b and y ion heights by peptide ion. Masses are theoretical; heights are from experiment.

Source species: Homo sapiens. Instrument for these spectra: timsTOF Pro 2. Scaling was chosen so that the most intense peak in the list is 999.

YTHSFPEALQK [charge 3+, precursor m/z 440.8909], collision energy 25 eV
> 265.1183 194 "b2"
> 275.1714 439 "y2"
> 343.1976 389 "y6++"
> 367.1689 280 "b6++"
> 388.2554 529 "y3"
> 402.1772 610 "b3"
> 416.7318 262 "y7++"
> 459.2926 999 "y4"
> 460.2478 131 "y8++"
> 489.2092 646 "b4"
> 528.7773 303 "y9++"
> 579.3011 199 "y10++"
> 588.3351 755 "y5"
> 636.2776 475 "b5"
> 685.3879 990 "y6"
> 733.3304 45 "b6"
> 832.4564 240 "y7"
> 862.3730 99 "b7"
> 919.4883 118 "y8"
> 933.4101 104 "b8"

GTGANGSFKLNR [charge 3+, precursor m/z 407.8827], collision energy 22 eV
> 289.1619 136 "y2"
> 382.7243 420 "y6++"
> 402.2459 171 "y3"
> 411.2350 388 "y7++"
> 468.2565 508 "y8++"
> 503.7751 271 "y9++"
> 524.2645 259 "b11++"
> 530.3409 178 "y4"
> 532.2858 999 "y10++"
> 582.8096 191 "y11++"
> 677.4093 32 "y5"
> 764.4413 242 "y6"
> 821.4628 210 "y7"
> 935.5057 171 "y8"

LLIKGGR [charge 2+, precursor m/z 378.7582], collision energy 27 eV
> 227.1754 115 "b2"
> 289.1619 355 "y3"
> 417.2568 675 "y4"
> 530.3409 999 "y5"
> 643.4250 133 "y6"

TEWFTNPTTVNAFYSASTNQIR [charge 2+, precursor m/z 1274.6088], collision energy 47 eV
> 417.1768 548 "b3"
> 564.2453 597 "b4"
> 631.3522 695 "y5"
> 665.2930 475 "b5"
> 718.3842 999 "y6"
> 779.3359 548 "b6"
> 876.4534 621 "y8"
> 1177.5524 840 "b10"
> 1186.5851 158 "y10"
> 1257.6222 548 "y11"
> 1371.6652 122 "y12"

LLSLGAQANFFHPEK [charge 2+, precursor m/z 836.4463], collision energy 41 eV
> 227.1754 999 "b2"
> 314.2074 348 "b3"
> 373.2082 814 "y3"
> 427.2915 607 "b4"
> 484.3130 451 "b5"
> 510.2671 407 "y4"
> 657.3355 562 "y5"
> 683.4086 296 "b7"
> 804.4039 340 "y6"
> 868.4887 178 "b9"
> 918.4468 392 "y7"
> 989.4839 200 "y8"
> 1015.5571 303 "b10"
> 1117.5425 422 "y9"
> 1162.6255 363 "b11"
> 1188.5796 370 "y10"
> 1245.6011 474 "y11"
> 1299.6844 155 "b12"
> 1445.7172 222 "y13"

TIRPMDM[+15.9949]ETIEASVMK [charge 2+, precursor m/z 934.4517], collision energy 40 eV
> 371.2401 200 "b3"
> 535.2908 999 "y5"
> 714.3604 182 "b6"
> 861.3958 581 "b7"
> 1204.5701 944 "b10"
> 1333.6127 581 "b11"

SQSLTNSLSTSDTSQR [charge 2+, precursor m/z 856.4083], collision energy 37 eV
> 216.0979 294 "b2"
> 303.1299 284 "b3"
> 303.1775 820 "y2"
> 390.2096 694 "y3"
> 416.2140 631 "b4"
> 517.2617 662 "b5"
> 606.2842 568 "y5"
> 631.3046 337 "b6"
> 693.3162 799 "y6"
> 718.3366 463 "b7"
> 794.3639 999 "y7"
> 831.4207 599 "b8"
> 881.3959 810 "y8"
> 918.4527 484 "b9"
> 994.4800 452 "y9"
> 1019.5004 704 "b10"
> 1081.5120 620 "y10"
> 1106.5323 400 "b11"
> 1195.5549 389 "y11"
> 1221.5593 484 "b12"
> 1296.6027 547 "y12"
> 1409.6390 368 "b14"
> 1409.6866 105 "y13"
> 1496.7188 473 "y14"

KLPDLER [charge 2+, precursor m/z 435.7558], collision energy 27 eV
> 242.1863 17 "b2"
> 304.1616 19 "y2"
> 339.2391 21 "b3"
> 417.2456 90 "y3"
> 532.2725 82 "y4"
> 629.3253 999 "y5"
> 696.3926 12 "b6"
> 742.4094 103 "y6"

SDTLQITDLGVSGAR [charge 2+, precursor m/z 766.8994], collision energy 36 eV
> 303.1775 138 "y3"
> 304.1139 332 "b3"
> 390.2096 214 "y4"
> 417.1980 367 "b4"
> 489.2780 81 "y5"
> 545.2566 518 "b5"
> 546.2994 425 "y6"
> 658.3406 313 "b6"
> 659.3835 248 "y7"
> 759.3883 252 "b7"
> 774.4105 475 "y8"
> 874.4153 202 "b8"
> 875.4581 999 "y9"
> 987.4993 89 "b9"
> 988.5422 807 "y10"
> 1044.5208 91 "b10"
> 1116.6007 320 "y11"
> 1143.5892 44 "b11"
> 1229.6848 54 "y12"
> 1230.6212 70 "b12"
> 1330.7325 51 "y13"

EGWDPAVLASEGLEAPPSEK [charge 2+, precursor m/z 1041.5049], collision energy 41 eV
> 488.1776 306 "b4"
> 557.2930 437 "y5"
> 628.3301 999 "y6"
> 656.2675 468 "b6"
> 755.3359 787 "b7"
> 757.3727 206 "y7"
> 868.4199 381 "b8"
> 870.4567 194 "y8"
> 927.4782 162 "y9"
> 939.4570 300 "b9"
> 1026.4891 368 "b10"
> 1056.5208 237 "y10"
> 1143.5529 287 "y11"
> 1155.5317 356 "b11"
> 1214.5900 437 "y12"
> 1325.6372 69 "b13"
> 1327.6740 156 "y13"
> 1525.7169 362 "b15"

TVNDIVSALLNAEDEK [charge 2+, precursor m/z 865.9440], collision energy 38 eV
> 430.1932 787 "b4"
> 543.2773 590 "b5"
> 705.3050 787 "y6"
> 818.3890 772 "y7"
> 913.4989 939 "b9"
> 1089.5422 681 "y10"
> 1188.6107 999 "y11"

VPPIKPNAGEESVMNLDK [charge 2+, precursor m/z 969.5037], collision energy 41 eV
> 407.2653 521 "b4"
> 535.3602 999 "b5"
> 806.4077 504 "y7"
> 1003.5571 640 "b10"
> 1132.5997 179 "b11"
> 1219.6317 341 "b12"
> 1449.7406 230 "b14"
> 1531.7421 341 "y14"